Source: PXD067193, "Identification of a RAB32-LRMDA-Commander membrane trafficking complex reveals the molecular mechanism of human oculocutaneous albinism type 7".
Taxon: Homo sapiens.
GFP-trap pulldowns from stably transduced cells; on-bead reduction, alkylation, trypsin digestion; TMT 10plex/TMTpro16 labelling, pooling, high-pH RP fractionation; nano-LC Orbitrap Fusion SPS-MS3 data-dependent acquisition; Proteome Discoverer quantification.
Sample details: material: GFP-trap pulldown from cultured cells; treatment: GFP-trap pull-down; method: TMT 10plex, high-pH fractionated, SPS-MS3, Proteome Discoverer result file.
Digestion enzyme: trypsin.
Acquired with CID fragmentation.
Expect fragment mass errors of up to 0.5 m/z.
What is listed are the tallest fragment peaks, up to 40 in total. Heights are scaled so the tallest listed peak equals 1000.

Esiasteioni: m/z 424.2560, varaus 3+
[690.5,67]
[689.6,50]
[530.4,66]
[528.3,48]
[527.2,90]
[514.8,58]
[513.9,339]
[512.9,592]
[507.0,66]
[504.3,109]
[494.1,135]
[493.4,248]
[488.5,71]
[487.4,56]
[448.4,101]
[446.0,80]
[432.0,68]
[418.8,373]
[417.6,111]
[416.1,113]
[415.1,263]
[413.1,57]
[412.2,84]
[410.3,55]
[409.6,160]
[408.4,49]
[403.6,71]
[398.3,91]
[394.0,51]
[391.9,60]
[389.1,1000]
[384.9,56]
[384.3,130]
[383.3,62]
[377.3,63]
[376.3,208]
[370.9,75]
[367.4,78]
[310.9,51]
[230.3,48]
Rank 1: (+229.16)-HISAEQK(+229.16) - 0.85; alternatively something unlisted - 0.15
Formula: C50[13C]8H97N13[15N]2O16; Monoisotopic mass: 1269.7447 Da; Precursor error: +1.2 ppm; Share of listed intensity explained: 13%; Backbone bonds with an ion: 3 of 6; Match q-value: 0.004; Neutral mass: 1269.746 Da
What each peak is:
367.4,b1+
376.3,y1+
377.3,y1+ isotope
384.3,b5++
448.4,b6++
487.4,y2-NH3+
504.3,y2+